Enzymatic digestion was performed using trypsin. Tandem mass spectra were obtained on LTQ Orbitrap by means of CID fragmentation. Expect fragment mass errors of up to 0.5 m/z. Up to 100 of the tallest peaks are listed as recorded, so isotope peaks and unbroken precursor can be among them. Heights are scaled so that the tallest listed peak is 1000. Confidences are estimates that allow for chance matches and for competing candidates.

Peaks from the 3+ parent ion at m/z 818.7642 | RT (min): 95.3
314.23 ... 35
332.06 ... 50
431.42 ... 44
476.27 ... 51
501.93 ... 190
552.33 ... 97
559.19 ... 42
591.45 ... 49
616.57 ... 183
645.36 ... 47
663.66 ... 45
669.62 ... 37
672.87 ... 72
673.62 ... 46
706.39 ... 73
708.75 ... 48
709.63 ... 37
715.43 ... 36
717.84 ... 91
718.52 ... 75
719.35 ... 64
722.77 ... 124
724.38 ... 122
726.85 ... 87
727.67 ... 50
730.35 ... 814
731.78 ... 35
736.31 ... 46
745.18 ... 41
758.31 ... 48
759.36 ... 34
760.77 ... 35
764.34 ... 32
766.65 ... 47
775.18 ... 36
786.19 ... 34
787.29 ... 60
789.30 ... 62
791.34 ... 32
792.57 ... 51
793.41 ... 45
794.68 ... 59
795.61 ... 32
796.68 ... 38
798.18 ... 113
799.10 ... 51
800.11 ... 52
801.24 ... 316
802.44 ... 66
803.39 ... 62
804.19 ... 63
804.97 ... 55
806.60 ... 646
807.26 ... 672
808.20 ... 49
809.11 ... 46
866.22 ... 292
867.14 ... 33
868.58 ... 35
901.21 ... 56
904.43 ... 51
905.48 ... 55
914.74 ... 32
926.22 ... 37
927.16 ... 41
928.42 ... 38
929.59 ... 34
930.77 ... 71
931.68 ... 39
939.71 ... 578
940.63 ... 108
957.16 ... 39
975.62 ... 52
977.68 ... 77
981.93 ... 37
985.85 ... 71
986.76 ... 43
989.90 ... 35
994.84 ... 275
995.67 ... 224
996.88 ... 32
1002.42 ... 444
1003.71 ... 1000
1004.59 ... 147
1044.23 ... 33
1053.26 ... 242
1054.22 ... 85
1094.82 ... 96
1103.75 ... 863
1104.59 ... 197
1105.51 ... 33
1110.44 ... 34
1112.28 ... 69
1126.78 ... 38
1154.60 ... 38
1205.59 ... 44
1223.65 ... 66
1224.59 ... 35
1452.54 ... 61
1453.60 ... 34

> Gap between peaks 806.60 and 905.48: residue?
Here the gap is 98.88, a match for valine (V) with its residue mass of 99.07.

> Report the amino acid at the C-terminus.
It is arginine (R).

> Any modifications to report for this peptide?
No modification to report.

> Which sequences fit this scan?
FTTVQFTGEVLKTPVSQDMLGR, probability 99%

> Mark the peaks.
476.27 is y4, 501.93 is y9++, 552.33 is y10++, 591.45 is y5, 616.57 is y11++, 706.39 is b6-H2O, 717.84 is b13-H2O++, 722.77 is y13++, 724.38 is b6, 726.85 is b13++, 730.35 is y20-H2O+++, 806.60 is y7, 866.22 is y16++, 868.58 is b16++, 905.48 is y8, 939.71 is y17++, 994.84 is y18-H2O++, 1002.42 is y9, 1003.71 is y18++, 1053.26 is y19++, 1094.82 is y20-H2O++, 1103.75 is y10 or y20++, 1112.28 is b20++, 1223.65 is b11, 1224.59 is b11 M+1

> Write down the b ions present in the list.
b6, b11, b13, b16 and b20.